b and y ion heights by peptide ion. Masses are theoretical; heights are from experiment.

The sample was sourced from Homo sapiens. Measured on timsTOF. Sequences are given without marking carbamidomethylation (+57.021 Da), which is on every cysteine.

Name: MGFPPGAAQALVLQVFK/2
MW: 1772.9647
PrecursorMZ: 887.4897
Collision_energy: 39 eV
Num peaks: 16
336.138 59 b3
433.190 99 b4
530.243 85 b5
634.392 82 y5
658.302 42 b7
729.339 92 b8
733.461 50 y6
857.397 41 b9
917.582 74 y8
928.435 49 b10
1045.641 55 y9
1116.678 70 y10
1140.587 47 b12
1244.736 59 y12
1341.789 44 y13
1438.842 100 y14

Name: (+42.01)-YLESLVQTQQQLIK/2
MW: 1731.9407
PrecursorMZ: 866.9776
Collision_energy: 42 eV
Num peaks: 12
373.281 76 y3
448.208 85 b3
501.340 85 y4
535.240 75 b4
629.398 85 y5
648.324 100 b5
747.392 59 b6
757.457 62 y6
858.504 77 y7
976.499 31 b8
986.563 56 y8
1085.631 31 y9

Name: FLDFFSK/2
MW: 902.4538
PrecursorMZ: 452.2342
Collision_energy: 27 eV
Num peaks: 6
234.145 53 y2
376.187 75 b3
381.213 41 y3
528.282 64 y4
643.309 100 y5
756.393 41 y6

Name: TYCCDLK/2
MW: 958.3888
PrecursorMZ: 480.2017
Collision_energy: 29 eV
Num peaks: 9
260.197 27 y2
265.118 25 b2
375.224 33 y3
425.149 12 b3
535.254 38 y4
695.285 100 y5
700.207 10 b5
813.291 10 b6
858.348 10 y6

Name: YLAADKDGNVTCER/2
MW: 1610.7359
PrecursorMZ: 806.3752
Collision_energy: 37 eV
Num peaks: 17
277.155 99 b2
348.192 66 b3
464.192 86 y3
534.256 58 b5
565.240 41 y4
662.351 33 b6
664.308 84 y5
777.378 100 b7
778.351 51 y6
834.399 53 b8
835.373 85 y7
948.442 30 b9
950.400 37 y8
1047.510 56 b10
1078.495 65 y9
1193.521 75 y10
1335.596 70 y12